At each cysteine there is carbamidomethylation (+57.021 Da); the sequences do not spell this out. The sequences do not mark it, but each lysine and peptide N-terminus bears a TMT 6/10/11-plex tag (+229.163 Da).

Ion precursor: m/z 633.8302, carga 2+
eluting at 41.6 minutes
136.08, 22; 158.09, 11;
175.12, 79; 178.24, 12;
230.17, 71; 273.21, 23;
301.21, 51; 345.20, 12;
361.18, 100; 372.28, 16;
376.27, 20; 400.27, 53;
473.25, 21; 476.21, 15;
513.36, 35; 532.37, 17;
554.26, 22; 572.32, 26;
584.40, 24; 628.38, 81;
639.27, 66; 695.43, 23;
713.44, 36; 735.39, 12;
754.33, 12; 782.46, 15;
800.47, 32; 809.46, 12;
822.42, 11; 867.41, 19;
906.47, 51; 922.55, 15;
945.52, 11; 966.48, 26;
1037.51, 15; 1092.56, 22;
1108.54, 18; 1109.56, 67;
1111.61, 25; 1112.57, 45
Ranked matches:
1) AVIDYN(deam)GER - 0.99
Error: +0.3 ppm; Intensity explained: 54%; Protein's organism: Felis catus; Measured neutral mass: 1265.646 Da; Order not fixed by the main ion series: G7-E8
Fragment assignments:
175.12	y1+
361.18	y3+
476.21	y4+
639.27	y5+
301.21	b1+
400.27	b2+
513.36	b3+
628.38	b4+
906.47	b6+
158.09	y1-NH3+
273.21	a1+
372.28	a2+
136.08	immonium Y
230.17	cleaved tag

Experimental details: The sample under study is from Felis catus. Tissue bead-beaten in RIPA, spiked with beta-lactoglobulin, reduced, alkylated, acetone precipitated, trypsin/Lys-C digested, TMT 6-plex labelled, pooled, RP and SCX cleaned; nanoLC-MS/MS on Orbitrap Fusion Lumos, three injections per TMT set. The sample: material: kidney cortex. Proteolytic enzyme: trypsin. Instrument | Orbitrap Fusion Lumos.